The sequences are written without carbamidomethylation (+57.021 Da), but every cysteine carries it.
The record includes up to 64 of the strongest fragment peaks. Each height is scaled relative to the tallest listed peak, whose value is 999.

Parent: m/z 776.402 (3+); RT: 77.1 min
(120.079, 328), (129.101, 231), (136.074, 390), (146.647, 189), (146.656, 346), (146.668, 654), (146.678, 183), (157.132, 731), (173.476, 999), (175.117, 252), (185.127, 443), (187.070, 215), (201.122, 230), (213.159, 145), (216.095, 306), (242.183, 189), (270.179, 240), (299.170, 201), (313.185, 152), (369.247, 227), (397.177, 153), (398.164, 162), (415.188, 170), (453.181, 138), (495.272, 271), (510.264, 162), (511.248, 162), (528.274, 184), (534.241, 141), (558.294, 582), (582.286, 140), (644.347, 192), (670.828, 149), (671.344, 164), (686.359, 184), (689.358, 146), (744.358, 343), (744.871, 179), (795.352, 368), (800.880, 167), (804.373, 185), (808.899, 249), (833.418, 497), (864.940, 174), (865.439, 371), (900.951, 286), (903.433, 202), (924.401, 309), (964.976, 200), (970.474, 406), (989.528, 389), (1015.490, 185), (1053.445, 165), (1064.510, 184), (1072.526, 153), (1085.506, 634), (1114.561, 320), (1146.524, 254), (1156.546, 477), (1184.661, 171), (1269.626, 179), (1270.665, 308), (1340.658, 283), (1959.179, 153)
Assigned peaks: {"a(2)": 157.132, "y(10)": 1085.506, "y(6)": 558.294, "y(8)": 833.418, "y(11)": 1156.546, "b(2)": 185.127, "y(9)": 970.474, "y(14) 2+": 744.358, "imm F": 120.079, "int(AGS)": 216.095, "y(13)": 1340.658, "y(1)": 175.117, "b(3)": 299.170, "y(7)": 686.359, "b(6)": 528.274, "y(12)": 1269.626, "y(16) 2+": 864.940, "b(6)-H2O": 510.264, "b(6)-NH3": 511.248, "int(ALQ)": 313.185, "y(13) 2+": 670.828, "b(7)-NH3": 582.286}
Proposed peptide: ALNTGAALQFALAN[Deamidated]HFQPAAGSR
Confidence: 99%
Could also be: n/a
Mods: deamidation on N14
Formula: C103H159N31O31
Calculated monoisotopic mass: 2326.1818 Da
Cleavages seen: 14 of 22
Precursor neutral mass: 2326.184 Da
Order taken from the database: A1-L2, T4-A6, L8-Q9, P18-S22

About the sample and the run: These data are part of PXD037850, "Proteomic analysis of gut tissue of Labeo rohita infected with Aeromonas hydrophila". Source species: Labeo rohita. The sample: material: intestine tissue; treatment: vehicle (PBS injection); time: 48 hours post infection. Digestion: trypsin. Instrument: Orbitrap Fusion; fragmentation: HCD.